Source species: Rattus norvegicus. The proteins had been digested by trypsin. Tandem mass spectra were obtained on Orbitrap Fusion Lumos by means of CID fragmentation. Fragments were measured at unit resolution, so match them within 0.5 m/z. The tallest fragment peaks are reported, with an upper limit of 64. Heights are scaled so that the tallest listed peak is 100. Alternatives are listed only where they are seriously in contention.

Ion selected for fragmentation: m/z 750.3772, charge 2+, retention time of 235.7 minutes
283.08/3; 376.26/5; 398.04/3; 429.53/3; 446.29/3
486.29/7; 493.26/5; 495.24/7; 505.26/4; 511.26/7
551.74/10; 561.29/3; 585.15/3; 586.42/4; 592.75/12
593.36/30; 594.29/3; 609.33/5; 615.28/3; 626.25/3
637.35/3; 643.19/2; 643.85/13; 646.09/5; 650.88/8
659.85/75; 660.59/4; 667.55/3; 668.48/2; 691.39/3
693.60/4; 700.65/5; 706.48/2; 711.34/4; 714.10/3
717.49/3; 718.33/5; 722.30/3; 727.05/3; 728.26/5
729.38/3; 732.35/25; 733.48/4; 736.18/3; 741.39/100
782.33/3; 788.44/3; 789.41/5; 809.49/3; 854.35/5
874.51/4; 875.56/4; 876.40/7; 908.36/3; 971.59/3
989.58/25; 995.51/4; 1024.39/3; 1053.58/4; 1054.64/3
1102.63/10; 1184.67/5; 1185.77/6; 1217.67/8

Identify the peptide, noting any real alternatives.
(tmt)-DMLEASILDTY
How sure: 0.99

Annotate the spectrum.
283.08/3 y2; 376.26/5 unassigned; 398.04/3 unassigned; 429.53/3 unassigned; 446.29/3 unassigned
486.29/7 unassigned; 493.26/5 y4-18; 495.24/7 unassigned; 505.26/4 unassigned; 511.26/7 y4
551.74/10 unassigned; 561.29/3 a3; 585.15/3 unassigned; 586.42/4 unassigned; 592.75/12 unassigned
593.36/30 unassigned; 594.29/3 unassigned; 609.33/5 unassigned; 615.28/3 unassigned; 626.25/3 unassigned
637.35/3 unassigned; 643.19/2 unassigned; 643.85/13 unassigned; 646.09/5 unassigned; 650.88/8 unassigned
659.85/75 unassigned; 660.59/4 unassigned; 667.55/3 unassigned; 668.48/2 unassigned; 691.39/3 unassigned
693.60/4 unassigned; 700.65/5 unassigned; 706.48/2 unassigned; 711.34/4 y6; 714.10/3 unassigned
717.49/3 unassigned; 718.33/5 b4; 722.30/3 unassigned; 727.05/3 unassigned; 728.26/5 unassigned
729.38/3 unassigned; 732.35/25 unassigned; 733.48/4 unassigned; 736.18/3 unassigned; 741.39/100 prec-18^2
782.33/3 y7; 788.44/3 unassigned; 789.41/5 b5; 809.49/3 unassigned; 854.35/5 unassigned
874.51/4 unassigned; 875.56/4 unassigned; 876.40/7 b6; 908.36/3 unassigned; 971.59/3 b7-18
989.58/25 b7; 995.51/4 unassigned; 1024.39/3 unassigned; 1053.58/4 unassigned; 1054.64/3 unassigned
1102.63/10 b8; 1184.67/5 unassigned; 1185.77/6 unassigned; 1217.67/8 b9

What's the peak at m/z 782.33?
m/z 782.33 is identified as y7, representing the last 7 residues (ASILDTY), charge 1+.